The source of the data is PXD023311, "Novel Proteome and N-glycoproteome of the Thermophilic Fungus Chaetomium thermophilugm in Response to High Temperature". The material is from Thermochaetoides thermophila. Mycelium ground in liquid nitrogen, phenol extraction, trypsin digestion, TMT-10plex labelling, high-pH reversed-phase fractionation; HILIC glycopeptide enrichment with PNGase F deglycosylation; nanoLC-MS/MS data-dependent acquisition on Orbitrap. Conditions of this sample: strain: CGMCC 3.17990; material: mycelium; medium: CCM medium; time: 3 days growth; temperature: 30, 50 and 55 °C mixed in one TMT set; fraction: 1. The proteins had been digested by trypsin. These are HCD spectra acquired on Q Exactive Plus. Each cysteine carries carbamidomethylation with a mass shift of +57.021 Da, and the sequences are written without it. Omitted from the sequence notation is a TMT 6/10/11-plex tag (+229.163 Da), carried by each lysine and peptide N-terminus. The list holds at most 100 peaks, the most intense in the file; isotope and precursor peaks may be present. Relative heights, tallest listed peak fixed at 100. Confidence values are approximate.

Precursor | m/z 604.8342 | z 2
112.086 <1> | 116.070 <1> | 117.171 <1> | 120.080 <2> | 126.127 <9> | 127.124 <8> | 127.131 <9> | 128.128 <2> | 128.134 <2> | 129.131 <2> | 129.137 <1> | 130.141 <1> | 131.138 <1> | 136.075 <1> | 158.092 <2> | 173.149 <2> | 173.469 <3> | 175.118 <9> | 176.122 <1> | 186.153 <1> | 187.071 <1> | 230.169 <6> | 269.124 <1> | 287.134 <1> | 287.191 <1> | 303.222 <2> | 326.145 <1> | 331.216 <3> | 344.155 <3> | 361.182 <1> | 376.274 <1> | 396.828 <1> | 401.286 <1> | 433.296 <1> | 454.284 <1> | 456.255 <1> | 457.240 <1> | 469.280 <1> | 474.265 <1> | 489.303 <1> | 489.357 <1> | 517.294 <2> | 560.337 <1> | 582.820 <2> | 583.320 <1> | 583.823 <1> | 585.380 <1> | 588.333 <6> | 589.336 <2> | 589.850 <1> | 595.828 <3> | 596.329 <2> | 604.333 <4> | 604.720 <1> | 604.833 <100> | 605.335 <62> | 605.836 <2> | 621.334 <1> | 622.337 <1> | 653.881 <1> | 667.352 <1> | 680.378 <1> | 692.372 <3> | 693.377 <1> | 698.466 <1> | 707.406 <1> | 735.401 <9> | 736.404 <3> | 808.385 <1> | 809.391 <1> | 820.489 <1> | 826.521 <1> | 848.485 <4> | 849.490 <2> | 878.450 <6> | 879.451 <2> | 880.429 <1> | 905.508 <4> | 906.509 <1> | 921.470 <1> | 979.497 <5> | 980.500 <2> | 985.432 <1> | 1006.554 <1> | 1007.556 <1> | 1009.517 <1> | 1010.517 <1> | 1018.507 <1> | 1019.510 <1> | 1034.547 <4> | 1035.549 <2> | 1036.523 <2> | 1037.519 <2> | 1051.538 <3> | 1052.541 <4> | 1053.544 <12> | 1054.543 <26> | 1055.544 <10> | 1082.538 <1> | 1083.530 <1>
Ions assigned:
ion	m/z
y1	175.118
y3	361.182
y4	474.265
y5	621.334
y6	692.372
y7	878.450
b1	331.216
b2	517.294
b3	588.333
b4	735.401
b5	848.485
b6	905.508
b7	1034.547
y1-NH3	158.092
y2-NH3	287.134
y3-NH3	344.155
y4-H2O	456.255
y4-NH3	457.240
a1	303.222
a2	489.303
a3	560.337
a4	707.406
a5	820.489
a7	1006.554
parent-H2O++	595.828
parent++	604.833
internal GE	187.071
immonium R-NH3	112.086
immonium F	120.080
cleaved tag	230.169
reporter	126.127
reporter	127.124
reporter	127.131
reporter	128.128
reporter	128.134
reporter	129.131
reporter	129.137
reporter	130.141
reporter	131.138
y1 iso1	176.122
b3 iso1	589.336
parent-H2O++ iso1	596.329
parent++ iso1	605.335
parent++ iso2	605.836
y5 iso1	622.337
y6 iso1	693.377
b4 iso1	736.404
b5 iso1	849.490
y7 iso1	879.451
b6 iso1	906.509
a7 iso1	1007.556
b7 iso1	1035.549
Possible sequences: {"TWAFLGER": "high, 99%"}
Elemental formula: C54[13C]4H86N13[15N]O14; Intensity explained: 75%; Bonds covered: 7 of 7; From protein: Major facilitator superfamily (MFS) profile domain-containing protein (CTHT_0016840, G0S2D4); Location: 398-405; Taxon: Chaetomium thermophilum; Residues whose order the peaks leave open: none